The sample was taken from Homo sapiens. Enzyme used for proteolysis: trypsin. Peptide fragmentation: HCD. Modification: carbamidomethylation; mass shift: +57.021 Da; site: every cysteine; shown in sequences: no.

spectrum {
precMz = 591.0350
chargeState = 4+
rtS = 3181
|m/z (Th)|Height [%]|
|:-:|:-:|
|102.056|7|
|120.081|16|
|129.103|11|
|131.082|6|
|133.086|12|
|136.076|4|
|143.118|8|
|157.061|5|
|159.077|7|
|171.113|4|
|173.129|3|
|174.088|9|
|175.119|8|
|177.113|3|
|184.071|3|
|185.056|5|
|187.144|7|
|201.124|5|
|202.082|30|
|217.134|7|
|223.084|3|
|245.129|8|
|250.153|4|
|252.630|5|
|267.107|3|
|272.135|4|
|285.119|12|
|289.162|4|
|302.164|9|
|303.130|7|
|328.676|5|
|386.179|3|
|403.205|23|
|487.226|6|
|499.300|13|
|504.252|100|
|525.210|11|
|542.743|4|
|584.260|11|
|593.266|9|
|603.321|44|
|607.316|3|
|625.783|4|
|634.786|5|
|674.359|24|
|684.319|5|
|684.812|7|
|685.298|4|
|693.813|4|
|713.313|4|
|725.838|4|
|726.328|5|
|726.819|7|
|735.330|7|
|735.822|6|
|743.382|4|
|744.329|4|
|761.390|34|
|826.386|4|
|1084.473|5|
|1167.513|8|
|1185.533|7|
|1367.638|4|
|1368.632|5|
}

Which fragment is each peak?
* 504.252 = y(4)
* 603.321 = y(5)
* 761.390 = y(7)
* 202.082 = b(2)
* 674.359 = y(6)
* 403.205 = y(3)
* 120.081 = imm(F)
* 285.119 = b(3)-H2O
* 174.088 = a(2)
* 302.164 = y(5)++
* 175.119 = y(1)
* 245.129 = internal PF
* 143.118 = internal AV-CO
* 159.077 = internal SA
* 217.134 = internal PF-CO
* 303.130 = b(3)
* 102.056 = imm(E)
* 487.226 = y(4)-NH3
* 131.082 = internal SA-CO
* 252.630 = y(4)++
* 185.056 = b(2)-NH3
* 201.124 = internal LS
* 328.676 = y(6)-H2O++
* 171.113 = internal AV
* 743.382 = y(7)-H2O
* 289.162 = y(2)
* 713.313 = internal PFMAEH
* 744.329 = b(13)++
* 272.135 = y(2)-NH3
* 173.129 = internal LS-CO
* 386.179 = y(3)-NH3
* 267.107 = internal EH
* 184.071 = b(2)-H2O

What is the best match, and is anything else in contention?
NSTPFMAEHLEETLSAVTNNR - secure

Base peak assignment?
m/z 504.252, ion y(4), the last 4 residues (TNNR), charge 1+.

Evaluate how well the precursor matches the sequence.
Using the theoretical m/z of 591.0339, one obtains an error of +1.8 ppm.

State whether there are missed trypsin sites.
No missed cleavages.

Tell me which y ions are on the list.
y1, y2, y3, y4, y5, y6 and y7.